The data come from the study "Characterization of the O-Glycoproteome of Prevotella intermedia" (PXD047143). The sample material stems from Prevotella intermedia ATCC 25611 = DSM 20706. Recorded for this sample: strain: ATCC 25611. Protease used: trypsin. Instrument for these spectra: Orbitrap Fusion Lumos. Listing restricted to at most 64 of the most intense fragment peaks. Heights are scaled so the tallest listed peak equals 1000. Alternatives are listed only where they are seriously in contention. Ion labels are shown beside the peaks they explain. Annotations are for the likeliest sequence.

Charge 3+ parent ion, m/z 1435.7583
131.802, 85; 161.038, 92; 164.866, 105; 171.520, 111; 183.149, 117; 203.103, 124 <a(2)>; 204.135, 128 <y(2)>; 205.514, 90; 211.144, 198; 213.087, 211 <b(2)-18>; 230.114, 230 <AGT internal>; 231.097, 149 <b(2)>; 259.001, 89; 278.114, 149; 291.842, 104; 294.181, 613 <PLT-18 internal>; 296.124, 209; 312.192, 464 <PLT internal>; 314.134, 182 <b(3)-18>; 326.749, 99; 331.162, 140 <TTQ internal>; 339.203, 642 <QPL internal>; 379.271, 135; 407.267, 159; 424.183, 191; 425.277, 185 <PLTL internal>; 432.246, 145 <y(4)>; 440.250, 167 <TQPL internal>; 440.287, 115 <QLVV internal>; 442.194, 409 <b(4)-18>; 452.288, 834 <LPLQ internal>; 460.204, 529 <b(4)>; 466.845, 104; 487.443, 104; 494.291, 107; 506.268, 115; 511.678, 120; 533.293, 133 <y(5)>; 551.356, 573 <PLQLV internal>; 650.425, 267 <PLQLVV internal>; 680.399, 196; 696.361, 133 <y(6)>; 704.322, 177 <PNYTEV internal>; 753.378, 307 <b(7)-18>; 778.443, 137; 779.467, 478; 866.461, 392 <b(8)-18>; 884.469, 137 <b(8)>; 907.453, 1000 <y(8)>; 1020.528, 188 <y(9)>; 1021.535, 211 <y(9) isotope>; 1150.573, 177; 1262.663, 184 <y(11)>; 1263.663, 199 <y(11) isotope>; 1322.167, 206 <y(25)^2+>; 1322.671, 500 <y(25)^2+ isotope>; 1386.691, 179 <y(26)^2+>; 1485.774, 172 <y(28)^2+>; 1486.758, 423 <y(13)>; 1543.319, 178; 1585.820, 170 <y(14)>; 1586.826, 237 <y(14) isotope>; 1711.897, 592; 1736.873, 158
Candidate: (ac)-STTQPLTLPLQLVVEPAAGTTMSELVVSHIELPNYTEVGK 0.40; other 0.60
Observed mass: 4304.253 Da